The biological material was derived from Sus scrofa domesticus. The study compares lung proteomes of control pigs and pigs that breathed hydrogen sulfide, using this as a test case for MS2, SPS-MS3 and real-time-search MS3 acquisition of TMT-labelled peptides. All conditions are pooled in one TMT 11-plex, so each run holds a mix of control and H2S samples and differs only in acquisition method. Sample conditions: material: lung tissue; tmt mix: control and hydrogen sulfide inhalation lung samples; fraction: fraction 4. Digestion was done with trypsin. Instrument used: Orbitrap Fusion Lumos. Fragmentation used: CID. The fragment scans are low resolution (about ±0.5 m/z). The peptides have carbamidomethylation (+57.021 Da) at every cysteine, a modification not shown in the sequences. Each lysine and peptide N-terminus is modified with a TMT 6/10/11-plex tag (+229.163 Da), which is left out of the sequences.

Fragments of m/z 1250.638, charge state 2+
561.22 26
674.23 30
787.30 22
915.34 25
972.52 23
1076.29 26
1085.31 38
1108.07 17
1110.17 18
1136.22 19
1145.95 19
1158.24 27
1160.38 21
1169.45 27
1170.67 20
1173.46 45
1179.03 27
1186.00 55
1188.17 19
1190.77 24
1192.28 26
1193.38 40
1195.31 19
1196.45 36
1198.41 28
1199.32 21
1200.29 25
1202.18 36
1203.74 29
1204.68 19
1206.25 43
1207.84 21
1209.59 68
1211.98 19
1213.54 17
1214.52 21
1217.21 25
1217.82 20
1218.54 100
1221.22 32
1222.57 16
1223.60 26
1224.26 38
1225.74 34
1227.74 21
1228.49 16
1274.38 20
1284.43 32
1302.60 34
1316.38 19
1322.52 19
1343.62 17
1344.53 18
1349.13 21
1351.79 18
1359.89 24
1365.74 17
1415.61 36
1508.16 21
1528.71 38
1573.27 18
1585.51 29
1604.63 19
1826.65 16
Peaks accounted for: 972.52 [y(8)], 1085.31 [y(9)], 1198.41 [y(10)], 1585.51 [y(13)], 1826.65 [y(15)], 561.22 [b(3)], 674.23 [b(4)], 787.30 [b(5)], 915.34 [b(6)], 1173.46 [b(8)], 1302.60 [b(9)], 1415.61 [b(10)], 1528.71 [b(11)], 1284.43 [b(9)-H2O], 1199.32 [y(10) M+1]
Top candidate: AMELLQEEELIEEDDIPVR (fairly confident)
Mods: only the fixed ones; Share of listed intensity explained: 25%; Bonds covered: 8 of 18; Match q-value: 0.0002